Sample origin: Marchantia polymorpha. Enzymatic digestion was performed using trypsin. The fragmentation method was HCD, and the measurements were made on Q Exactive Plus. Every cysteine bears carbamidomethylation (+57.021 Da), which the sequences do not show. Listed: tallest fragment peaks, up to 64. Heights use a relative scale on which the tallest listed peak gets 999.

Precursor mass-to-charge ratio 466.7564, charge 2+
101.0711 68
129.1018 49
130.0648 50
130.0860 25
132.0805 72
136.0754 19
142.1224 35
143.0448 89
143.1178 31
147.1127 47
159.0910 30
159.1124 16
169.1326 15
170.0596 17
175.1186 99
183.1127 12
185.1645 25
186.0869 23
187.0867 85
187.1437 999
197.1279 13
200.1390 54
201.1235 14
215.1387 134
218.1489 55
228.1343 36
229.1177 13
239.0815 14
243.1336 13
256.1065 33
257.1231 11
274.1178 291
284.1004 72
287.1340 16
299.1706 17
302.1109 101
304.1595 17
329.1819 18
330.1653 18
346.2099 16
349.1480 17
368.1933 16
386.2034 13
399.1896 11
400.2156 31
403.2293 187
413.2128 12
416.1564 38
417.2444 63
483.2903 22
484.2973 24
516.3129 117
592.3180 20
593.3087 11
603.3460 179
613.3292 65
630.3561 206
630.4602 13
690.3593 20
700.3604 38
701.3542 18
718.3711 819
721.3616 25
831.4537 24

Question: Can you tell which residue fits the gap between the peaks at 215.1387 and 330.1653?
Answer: With a residue mass of 115.0269, aspartate (D) matches the gap of 115.0266.

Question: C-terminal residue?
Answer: R, that is, arginine.

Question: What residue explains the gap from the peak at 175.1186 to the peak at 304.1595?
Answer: Spacing 129.0409 -> glutamate (E), residue mass 129.0426.

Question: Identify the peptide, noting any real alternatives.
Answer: TIDSVLER 0.99

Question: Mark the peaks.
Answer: y1 at 175.1186, a2 at 187.1437, b2-H2O at 197.1279, int ID-CO at 201.1235, b2 at 215.1387, int ID at 229.1177, int LE at 243.1336, y2-NH3 at 287.1340, y2 at 304.1595, b3 at 330.1653, b4-H2O at 399.1896, y3-NH3 at 400.2156, y3 at 417.2444, y4 at 516.3129, y5 at 603.3460, y6-H2O at 700.3604, y6 at 718.3711, y7 at 831.4537
Likely interfering peptide: DWNIGQAK, 2+, precursor 466.24. Ions: y1 at 147.1127, y2 at 218.1489, b2 at 302.1109, y3 at 346.2099, y4 at 403.2293, b3 at 416.1564, y6 at 630.3561